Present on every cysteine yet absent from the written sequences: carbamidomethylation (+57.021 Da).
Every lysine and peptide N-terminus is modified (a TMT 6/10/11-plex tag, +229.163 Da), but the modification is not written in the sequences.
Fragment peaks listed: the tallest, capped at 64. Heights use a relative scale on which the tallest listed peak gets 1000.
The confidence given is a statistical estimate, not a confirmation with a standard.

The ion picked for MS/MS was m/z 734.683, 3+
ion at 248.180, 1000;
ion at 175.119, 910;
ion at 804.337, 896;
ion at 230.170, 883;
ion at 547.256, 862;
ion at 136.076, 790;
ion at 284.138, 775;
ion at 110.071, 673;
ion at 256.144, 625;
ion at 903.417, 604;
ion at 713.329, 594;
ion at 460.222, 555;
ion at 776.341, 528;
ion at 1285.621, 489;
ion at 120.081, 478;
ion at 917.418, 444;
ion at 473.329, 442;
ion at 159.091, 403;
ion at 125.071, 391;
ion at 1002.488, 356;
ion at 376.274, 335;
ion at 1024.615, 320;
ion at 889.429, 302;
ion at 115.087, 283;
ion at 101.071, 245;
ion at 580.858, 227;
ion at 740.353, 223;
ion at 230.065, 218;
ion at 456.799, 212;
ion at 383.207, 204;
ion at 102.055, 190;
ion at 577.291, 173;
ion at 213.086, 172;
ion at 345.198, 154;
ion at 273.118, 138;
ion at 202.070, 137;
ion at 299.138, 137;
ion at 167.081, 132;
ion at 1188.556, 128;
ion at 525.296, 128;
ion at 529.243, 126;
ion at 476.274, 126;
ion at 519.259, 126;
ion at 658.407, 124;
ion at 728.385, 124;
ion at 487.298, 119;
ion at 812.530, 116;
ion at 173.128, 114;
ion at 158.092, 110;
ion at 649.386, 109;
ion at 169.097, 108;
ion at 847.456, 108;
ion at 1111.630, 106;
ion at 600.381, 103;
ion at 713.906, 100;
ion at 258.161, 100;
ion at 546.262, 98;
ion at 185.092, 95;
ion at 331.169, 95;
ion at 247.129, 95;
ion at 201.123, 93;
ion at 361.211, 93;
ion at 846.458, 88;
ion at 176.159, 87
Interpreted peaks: y(1) = 175.119, y(5) = 577.291, y(6) = 740.353, y(7) = 903.417, y(8) = 1002.488, y(9) = 1188.556, y(10) = 1285.621, b(1) = 345.198, b(2) = 460.222, b(3) = 547.256, b(5) = 804.337, b(6) = 917.418, y(1)-NH3 = 158.092, y(2)-NH3 = 273.118, b(3)-H2O = 529.243, a(3) = 519.259, a(5) = 776.341, a(6) = 889.429, internal-PWV = 383.207, immonium Y = 136.076, immonium W = 159.091, whole tag = 230.170
Leading candidate: DDSPCIPWVYYSTVDR, secure, 99%
Chemical formula: C96[13C]4H145N22[15N]O31S; Bonds covered: 11 of 15; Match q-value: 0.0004; Source protein: ferroxidase (CP, A0AAA9T0U0); Species: Bos taurus; Neutral mass: 2201.027 Da

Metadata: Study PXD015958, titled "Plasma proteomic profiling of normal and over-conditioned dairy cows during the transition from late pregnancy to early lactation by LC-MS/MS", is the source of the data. The biological source of the sample is Bos taurus. Experimental condition: strain: Holstein; material: blood plasma. Protein cleavage by trypsin. The instrument in this experiment was Q Exactive Plus.